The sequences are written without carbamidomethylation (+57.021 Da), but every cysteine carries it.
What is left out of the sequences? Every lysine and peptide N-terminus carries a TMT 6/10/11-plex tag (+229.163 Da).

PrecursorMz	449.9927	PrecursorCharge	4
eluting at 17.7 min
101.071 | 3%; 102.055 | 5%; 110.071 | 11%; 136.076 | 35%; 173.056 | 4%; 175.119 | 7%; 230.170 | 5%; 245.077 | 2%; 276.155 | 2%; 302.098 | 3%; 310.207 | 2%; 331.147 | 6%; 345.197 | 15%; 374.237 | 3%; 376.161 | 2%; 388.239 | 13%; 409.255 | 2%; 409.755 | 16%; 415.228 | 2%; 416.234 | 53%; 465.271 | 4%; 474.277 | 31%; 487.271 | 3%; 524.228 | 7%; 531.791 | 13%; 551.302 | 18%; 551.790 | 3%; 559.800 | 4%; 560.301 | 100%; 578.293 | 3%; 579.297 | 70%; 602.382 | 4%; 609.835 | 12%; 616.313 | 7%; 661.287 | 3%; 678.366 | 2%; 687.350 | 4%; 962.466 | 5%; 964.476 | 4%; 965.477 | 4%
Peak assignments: 175.12 (y1), 310.21 (y3++), 374.24 (y4++), 409.76 (y5++), 474.28 (y6++), 531.79 (y7++), 560.30 (y8++), 609.84 (y9++), 345.20 (b1), 416.23 (b2), 579.30 (b3), 678.37 (b4), 602.38 (y3-NH3), 465.27 (y6-H2O++), 551.79 (y8-NH3++), 388.24 (a2), 551.30 (a3), 173.06 (int(GD)), 245.08 (int(DE)), 302.10 (int(GDE)), 101.07 (immonium Q), 102.06 (immonium E), 136.08 (immonium Y), 230.17 (tag ion)
Call: DAYVGDEAQSKR
Confidence: firm
Alternatives: none found
Molecular formula: C71[13C]8H127N19[15N]2O26
Calculated mass: 1795.9470 Da
Mass error: -3.0 ppm
Intensity explained: 86%
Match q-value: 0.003
Protein: Skeletal muscle actin 1 (ActSK1, A0A0B5J9E4)
Residues: 52-63
Residues whose order the peaks leave open: S10-K11

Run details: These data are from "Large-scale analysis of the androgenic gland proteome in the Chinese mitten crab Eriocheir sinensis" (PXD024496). The sample was taken from Eriocheir sinensis. Conditions of this sample: material: androgenic gland. Protease used: trypsin. The instrument was Q Exactive HF, and the fragmentation method was HCD.